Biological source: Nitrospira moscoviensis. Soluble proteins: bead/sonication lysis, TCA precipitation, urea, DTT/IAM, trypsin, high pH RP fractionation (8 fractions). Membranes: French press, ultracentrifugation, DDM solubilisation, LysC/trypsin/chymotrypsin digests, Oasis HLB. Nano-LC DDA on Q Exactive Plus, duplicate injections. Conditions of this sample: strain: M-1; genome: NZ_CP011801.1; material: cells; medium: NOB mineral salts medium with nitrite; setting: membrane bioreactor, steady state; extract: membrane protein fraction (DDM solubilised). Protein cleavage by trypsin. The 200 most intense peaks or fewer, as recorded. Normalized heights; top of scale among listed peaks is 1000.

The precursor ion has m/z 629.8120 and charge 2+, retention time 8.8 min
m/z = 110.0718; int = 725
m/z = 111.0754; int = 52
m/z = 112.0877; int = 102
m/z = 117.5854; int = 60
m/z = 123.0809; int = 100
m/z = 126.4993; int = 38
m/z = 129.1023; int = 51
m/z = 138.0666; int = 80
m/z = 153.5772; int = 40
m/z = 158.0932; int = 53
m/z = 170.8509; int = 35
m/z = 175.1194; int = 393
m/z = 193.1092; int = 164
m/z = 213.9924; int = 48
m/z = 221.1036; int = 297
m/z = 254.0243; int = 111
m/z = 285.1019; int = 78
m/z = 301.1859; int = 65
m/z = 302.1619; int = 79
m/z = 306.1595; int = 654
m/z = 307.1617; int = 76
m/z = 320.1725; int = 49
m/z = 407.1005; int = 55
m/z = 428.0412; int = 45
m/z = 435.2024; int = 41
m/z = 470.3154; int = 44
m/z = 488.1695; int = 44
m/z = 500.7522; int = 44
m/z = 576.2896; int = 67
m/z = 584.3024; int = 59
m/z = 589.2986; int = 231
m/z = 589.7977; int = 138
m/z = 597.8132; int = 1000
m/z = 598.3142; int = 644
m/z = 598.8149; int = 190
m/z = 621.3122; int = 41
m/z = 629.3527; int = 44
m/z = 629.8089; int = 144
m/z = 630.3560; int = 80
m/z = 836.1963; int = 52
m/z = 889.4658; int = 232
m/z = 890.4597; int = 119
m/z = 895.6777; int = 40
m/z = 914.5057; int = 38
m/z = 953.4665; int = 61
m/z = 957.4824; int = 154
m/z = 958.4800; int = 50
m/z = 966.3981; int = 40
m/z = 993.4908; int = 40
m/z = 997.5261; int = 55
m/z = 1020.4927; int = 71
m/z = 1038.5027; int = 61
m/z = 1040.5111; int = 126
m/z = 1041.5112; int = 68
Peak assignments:
110.0718  immonium H
111.0754  immonium H 13C
112.0877  immonium R-NH3
158.0932  y1-NH3
175.1194  y1
221.1036  b2-CH4SO
285.1019  b2
306.1595  y2
307.1617  y2 13C
320.1725  b3-CH4SO
435.2024  y3
597.8132  parent-CH4SO++
598.3142  parent-CH4SO++ 13C
598.8149  parent-CH4SO++ 13C2
629.8089  parent++
889.4658  b8-CH4SO
953.4665  b8
Hits:
#1 HM[Oxidation]VGNRIEMR - 90%
Mods: oxidation on M2; Molecular formula: C50H87N19O15S2; Matched intensity: 64%; Cleavages seen: 4 of 9; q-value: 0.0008; Protein: Alginate export domain-containing protein (NITMOv2_4425, A0A0K2GIM6); Position in protein: 344-353; Neutral mass: 1257.609 Da